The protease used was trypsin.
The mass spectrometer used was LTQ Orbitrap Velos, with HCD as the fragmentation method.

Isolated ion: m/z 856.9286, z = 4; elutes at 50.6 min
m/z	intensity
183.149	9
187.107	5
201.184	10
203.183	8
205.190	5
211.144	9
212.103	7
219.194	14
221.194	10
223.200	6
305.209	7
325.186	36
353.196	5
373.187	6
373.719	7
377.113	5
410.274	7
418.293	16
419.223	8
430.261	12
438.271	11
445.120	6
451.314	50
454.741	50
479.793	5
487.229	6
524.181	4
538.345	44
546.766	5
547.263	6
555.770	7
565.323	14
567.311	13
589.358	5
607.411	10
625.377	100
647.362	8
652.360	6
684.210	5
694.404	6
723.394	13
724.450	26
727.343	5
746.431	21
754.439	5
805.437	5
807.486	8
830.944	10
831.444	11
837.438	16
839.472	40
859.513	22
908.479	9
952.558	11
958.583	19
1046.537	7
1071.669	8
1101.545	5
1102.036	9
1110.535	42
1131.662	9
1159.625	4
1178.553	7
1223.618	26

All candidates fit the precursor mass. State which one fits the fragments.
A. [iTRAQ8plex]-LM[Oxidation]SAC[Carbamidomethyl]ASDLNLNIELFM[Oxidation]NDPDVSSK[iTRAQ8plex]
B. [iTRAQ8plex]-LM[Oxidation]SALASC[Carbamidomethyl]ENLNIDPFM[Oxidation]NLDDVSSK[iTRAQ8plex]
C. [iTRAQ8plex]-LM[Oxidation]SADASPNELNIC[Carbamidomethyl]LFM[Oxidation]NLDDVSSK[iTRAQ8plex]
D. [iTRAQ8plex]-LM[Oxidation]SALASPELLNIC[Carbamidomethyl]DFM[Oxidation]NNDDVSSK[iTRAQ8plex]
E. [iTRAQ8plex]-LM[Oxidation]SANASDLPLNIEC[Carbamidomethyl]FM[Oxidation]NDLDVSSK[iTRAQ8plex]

The answer is E. Count the b and y ions that match: 9 for A, 9 for B, 9 for C, 9 for D and 15 for E.

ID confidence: 99%
What each peak is: 183.15: LP-CO internal | 187.11: VS internal | 211.14: LP internal | 305.21: intact tag | 325.19: PLN internal | 377.11: M[Oxidation]ND internal | 418.29: b1 | 438.27: LPLN internal | 451.31: y1 | 524.18: FM[Oxidation]ND internal | 538.35: y2 | 565.32: b2 | 567.31: PLNIE internal | 625.38: y3 | 652.36: b3 | 723.39: b4 | 724.45: y4 | 727.34: PLNIEC[Carbamidomethyl] internal | 837.44: b5 | 839.47: y5 | 908.48: b6 | 952.56: y6 | 1046.54: b8-CH4SO | 1101.55: y16²⁺ | 1102.04: y16²⁺ isotope | 1110.54: b8 | 1159.63: b9-CH4SO | 1223.62: b9